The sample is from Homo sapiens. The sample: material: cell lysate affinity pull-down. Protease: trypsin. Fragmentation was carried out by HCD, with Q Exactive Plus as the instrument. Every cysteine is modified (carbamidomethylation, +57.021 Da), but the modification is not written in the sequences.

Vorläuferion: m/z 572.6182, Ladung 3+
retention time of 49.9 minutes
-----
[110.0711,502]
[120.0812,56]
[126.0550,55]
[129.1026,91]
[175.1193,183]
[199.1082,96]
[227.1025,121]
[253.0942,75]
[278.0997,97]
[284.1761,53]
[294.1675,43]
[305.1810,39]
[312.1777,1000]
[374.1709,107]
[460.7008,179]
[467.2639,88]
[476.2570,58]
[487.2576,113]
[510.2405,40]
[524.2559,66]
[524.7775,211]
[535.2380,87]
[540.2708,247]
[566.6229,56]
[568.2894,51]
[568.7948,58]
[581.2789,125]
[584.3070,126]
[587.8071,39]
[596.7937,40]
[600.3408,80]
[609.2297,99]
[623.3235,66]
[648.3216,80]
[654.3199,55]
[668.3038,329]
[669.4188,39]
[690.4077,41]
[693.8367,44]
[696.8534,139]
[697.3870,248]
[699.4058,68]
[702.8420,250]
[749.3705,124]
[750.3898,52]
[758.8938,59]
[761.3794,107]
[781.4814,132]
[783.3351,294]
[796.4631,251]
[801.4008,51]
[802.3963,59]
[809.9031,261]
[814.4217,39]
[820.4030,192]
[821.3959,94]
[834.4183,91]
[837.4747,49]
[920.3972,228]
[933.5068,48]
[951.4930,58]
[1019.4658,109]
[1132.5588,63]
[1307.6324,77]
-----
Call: PPEFLLVHDSGPDHR
Est. probability: 90%
Competing matches: -
Modified residues: none
Intensity explained: 77%
Cleavages seen: 13 of 14
From protein: Protein SON (SON, P18583)
Location: 2387-2401
Marked peaks: imm. H at 110.0711, imm. F at 120.0812, y1 at 175.1193, PE-CO internal at 199.1082, PE internal at 227.1025, HD internal at 253.0942, y2-H2O at 294.1675, y2 at 312.1777, PEF internal at 374.1709, y8++ at 460.7008, b8++ at 467.2639, PEFL internal at 487.2576, y9++ at 510.2405, y4 at 524.2559, b9++ at 524.7775, y14+++ at 540.2708, precursor-H2O+++ at 566.6229, b10++ at 568.2894, b10++ iso1 at 568.7948, y5 at 581.2789, b5 at 584.3070, b11-H2O++ at 587.8071, b11++ at 596.7937, PEFLL internal at 600.3408, y11++ at 623.3235, y6 at 668.3038, b13-H2O++ at 693.8367, y12++ at 696.8534, b6 at 697.3870, PEFLLV internal at 699.4058, b13++ at 702.8420, y13++ at 761.3794, y7 at 783.3351, b7 at 796.4631, y14-NH3++ at 801.4008, y14++ at 809.9031, y8 at 920.3972, b8 at 933.5068, y9 at 1019.4658, y10 at 1132.5588